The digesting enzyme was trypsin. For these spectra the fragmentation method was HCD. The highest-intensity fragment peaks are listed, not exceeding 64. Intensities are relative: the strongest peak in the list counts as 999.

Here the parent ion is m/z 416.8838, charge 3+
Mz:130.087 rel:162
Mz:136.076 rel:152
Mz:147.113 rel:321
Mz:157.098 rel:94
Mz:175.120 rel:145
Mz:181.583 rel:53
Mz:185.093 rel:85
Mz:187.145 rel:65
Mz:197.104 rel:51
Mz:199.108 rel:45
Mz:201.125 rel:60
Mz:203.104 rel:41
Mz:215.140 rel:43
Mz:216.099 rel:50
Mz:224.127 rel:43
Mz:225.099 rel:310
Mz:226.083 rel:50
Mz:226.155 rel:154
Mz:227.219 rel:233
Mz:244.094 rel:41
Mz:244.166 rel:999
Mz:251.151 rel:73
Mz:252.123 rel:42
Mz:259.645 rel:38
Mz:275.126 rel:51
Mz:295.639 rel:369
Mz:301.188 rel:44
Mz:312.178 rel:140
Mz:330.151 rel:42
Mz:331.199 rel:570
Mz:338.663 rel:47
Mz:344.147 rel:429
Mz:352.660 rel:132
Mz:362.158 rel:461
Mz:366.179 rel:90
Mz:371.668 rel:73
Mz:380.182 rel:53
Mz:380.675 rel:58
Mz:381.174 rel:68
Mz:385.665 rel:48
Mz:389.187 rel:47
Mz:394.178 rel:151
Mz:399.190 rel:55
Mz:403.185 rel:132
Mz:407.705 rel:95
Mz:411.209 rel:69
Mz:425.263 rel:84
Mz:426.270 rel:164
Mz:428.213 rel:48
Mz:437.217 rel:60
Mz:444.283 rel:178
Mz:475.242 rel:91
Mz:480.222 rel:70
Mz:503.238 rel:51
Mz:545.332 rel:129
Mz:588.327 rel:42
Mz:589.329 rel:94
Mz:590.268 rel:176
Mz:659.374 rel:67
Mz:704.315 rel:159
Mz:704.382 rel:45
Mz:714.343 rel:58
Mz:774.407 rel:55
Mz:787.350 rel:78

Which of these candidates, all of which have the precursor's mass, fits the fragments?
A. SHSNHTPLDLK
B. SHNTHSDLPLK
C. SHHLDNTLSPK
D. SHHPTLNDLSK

Choice C, SHHLDNTLSPK.

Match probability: 99%
Matched peaks: 147.113 y1 | 244.166 y2 | 331.199 y3 | 444.283 y4 | 545.332 y5 | 659.374 y6 | 774.407 y7 | 225.099 b2 | 362.158 b3 | 181.583 b3++ | 475.242 b4 | 590.268 b5 | 295.639 b5++ | 704.315 b6 | 352.660 b6++ | 403.185 b7++ | 503.238 b9++ | 130.087 y1-NH3 | 226.155 y2-H2O | 157.098 y3-H2O++ | 426.270 y4-H2O | 344.147 b3-H2O | 787.350 b7-H2O | 394.178 b7-H2O++ | 197.104 a2 | 411.209 precursor-NH3+++ | 185.093 int SP | 187.145 int TL-CO | 201.125 int LS | 215.140 int TL | 216.099 int NT | 251.151 int HL | 275.126 int HH | 366.179 int HLD | 480.222 int HLDN